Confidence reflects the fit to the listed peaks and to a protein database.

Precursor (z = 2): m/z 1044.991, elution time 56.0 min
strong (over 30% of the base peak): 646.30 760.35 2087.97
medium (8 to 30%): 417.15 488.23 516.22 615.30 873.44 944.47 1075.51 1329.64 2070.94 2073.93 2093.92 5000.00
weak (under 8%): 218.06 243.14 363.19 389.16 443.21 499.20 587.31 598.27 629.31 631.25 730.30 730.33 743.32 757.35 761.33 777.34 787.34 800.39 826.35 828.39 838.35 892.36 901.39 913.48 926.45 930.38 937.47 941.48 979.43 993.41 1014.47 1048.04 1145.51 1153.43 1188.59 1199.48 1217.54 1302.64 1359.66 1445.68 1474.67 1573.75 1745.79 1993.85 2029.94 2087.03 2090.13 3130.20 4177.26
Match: GC[Carbamidomethyl]QAVVDGNIMAINPGEESK
P(correct): 0.99
Modified residues: carbamidomethylation on C2 | Elemental formula: C85H141N25O32S2 | Monoisotopic mass: 2087.9616 Da | Intensity explained: 52% | Bond coverage: 13 of 19 | Neutral mass: 2087.967 Da | Residues whose order the peaks leave open: G1-C2, Q3-A4, P15-E17, E18-K20
Marked peaks: 218.06 -> b2; 363.19 -> y3; 389.16 -> a4; 417.15 -> b4; 488.23 -> a5; 499.20 -> b5-17; 516.22 -> b5; 598.27 -> b6-17; 615.30 -> b6; 646.30 -> y6; 730.33 -> b7; 743.32 -> y7-17; 760.35 -> y7; 787.34 -> b8; 873.44 -> y8; 901.39 -> b9; 926.45 -> y9-18; 944.47 -> y9; 1014.47 -> b10; 1075.51 -> y10; 1145.51 -> b11; 1188.59 -> y11; 1302.64 -> y12; 1329.64 -> b13; 1359.66 -> y13; 1474.67 -> y14; 1573.75 -> y15

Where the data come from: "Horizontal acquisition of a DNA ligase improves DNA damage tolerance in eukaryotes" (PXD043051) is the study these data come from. The sample under study is from Adineta vaga. Sample details: material: whole animal soluble protein extract. The enzyme used for digestion was trypsin. Instrument: timsTOF Pro.